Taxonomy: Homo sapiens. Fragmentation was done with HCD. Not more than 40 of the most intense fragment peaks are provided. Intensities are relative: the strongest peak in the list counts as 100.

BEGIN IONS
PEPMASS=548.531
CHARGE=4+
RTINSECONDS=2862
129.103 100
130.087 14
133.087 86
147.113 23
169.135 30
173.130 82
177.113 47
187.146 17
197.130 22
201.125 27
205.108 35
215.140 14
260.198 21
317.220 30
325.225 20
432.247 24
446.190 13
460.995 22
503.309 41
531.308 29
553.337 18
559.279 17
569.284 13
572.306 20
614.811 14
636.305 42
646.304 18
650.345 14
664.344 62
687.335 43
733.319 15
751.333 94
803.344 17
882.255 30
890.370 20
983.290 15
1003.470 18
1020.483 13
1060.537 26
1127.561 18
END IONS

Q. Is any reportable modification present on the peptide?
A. Yes, report oxidation on M16.

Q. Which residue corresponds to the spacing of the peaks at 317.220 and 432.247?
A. It works out to 115.027, which fits aspartate (D) (residue mass 115.027).

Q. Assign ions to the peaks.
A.
y1-H2O 129.103
y1-NH3 130.087
y1 147.113
int. PV-CO 169.135
a2 173.130
int. PV 197.130
b2 201.125
y2 260.198
y3 317.220
int. KPV 325.225
y4 432.247
int. KDDS 446.190
b5 559.279
y6-CH4SO 572.306
b11 2+ 614.811
y6 636.305
b6 646.304
b12 2+ 664.344
y7-CH4SO 687.335
y7-H2O 733.319
y7 751.333
b8 890.370
b9 1003.470
y10 1060.537

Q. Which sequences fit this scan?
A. SIKDDSEDLKPVIDGM(+15.99)DGIK
Confidence: confident, 99%

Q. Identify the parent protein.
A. Protein kinase C zeta type (PRKCZ, Q05513), residues 223 to 242.

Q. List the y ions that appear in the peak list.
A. y1, y2, y3, y4, y6, y7 and y10.

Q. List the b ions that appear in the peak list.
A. b2, b5, b6, b8, b9, b11 and b12.

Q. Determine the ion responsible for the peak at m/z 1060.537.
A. m/z 1060.537 is y10: the last 10 residues (PVIDGMDGIK), charge 1+.